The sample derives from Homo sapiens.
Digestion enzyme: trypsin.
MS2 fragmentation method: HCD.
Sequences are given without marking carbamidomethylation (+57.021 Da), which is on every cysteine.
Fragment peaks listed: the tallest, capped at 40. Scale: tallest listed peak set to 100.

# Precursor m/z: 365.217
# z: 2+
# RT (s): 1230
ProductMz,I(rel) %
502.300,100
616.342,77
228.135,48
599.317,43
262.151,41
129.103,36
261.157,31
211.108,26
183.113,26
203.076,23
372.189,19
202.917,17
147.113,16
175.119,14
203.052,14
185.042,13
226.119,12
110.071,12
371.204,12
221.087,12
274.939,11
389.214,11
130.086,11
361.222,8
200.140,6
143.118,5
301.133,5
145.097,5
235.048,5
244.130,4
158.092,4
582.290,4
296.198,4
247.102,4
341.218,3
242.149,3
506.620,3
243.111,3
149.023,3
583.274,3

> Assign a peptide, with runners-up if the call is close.
LNLQNK [strong, 85%] or LNIQNK [very weak, 10%]

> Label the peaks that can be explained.
129.103: y1-H2O | 130.086: y1-NH3 | 147.113: y1 | 200.140: a2 | 211.108: b2-NH3 | 228.135: b2 | 242.149: internal LQ | 243.111: internal QN | 244.130: y2-NH3 | 261.157: y2 | 341.218: b3 | 371.204: y3-H2O | 372.189: y3-NH3 | 389.214: y3 | 502.300: y4 | 599.317: y5-NH3 | 616.342: y5

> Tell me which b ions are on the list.
b2 and b3.